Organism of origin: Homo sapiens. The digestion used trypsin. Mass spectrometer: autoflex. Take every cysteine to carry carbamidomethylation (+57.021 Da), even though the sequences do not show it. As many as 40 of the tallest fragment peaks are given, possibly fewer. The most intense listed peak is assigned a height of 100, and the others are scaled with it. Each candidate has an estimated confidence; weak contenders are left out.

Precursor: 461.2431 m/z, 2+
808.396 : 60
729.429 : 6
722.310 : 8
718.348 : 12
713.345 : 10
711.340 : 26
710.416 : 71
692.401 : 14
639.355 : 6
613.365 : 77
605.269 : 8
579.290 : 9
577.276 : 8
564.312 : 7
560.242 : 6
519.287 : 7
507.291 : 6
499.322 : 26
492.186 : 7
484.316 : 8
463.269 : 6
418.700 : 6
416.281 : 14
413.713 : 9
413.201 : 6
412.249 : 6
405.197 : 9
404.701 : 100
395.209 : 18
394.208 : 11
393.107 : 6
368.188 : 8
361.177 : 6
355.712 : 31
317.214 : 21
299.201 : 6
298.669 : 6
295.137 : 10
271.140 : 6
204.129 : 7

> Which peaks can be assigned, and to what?
y3 317.21 | y4 416.28 | y6 711.34 | y7 808.40 | y7(2+) 404.70 | b5 605.27 | b6 718.35 | y5-98 499.32 | y5-18 579.29 | y6-98 613.37 | y7-98 710.42 | y7-98(2+) 355.71 | b5-98 507.29 | precursor-98(2+) 412.25 | PNT[Phospho]V internal 492.19

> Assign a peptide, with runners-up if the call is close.
LPNT[Phospho]VLGK, probability 99%

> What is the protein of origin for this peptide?
EH domain-containing protein 1 (EHD1, Q9H4M9), residues 476 to 483.